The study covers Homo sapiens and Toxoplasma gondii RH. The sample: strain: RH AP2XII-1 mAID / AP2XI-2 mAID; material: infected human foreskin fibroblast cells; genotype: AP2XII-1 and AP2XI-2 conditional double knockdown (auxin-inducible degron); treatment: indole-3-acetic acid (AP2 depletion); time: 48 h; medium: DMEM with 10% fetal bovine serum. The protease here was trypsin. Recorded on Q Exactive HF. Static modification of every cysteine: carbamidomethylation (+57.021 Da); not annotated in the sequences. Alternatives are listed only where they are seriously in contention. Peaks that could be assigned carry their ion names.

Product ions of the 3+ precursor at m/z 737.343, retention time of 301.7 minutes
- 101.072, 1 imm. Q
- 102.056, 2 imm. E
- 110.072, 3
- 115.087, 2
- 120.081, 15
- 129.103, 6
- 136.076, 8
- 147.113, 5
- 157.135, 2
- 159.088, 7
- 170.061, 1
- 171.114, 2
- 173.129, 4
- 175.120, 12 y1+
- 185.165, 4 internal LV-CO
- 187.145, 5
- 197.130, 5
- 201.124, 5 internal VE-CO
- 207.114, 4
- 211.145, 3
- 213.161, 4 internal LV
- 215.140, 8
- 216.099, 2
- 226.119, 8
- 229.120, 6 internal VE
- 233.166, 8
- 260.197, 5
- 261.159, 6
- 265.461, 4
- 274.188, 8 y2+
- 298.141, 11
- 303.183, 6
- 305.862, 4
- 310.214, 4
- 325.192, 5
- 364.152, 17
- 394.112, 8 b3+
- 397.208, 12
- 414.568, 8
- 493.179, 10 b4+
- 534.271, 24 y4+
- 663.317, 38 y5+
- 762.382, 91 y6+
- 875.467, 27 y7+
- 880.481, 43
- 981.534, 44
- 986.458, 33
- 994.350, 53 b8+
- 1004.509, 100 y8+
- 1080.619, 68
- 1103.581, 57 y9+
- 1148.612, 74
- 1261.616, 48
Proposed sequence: MDM(+15.99)VEDQELVELVEMEVR - 65%; M(+15.99)DMVEDQELVELVEMEVR - 30%
Source protein: Elongation factor Tu (BN1205_072470, B9PLT1) | Residues: 291-308 | Protein's organism: Toxoplasma gondii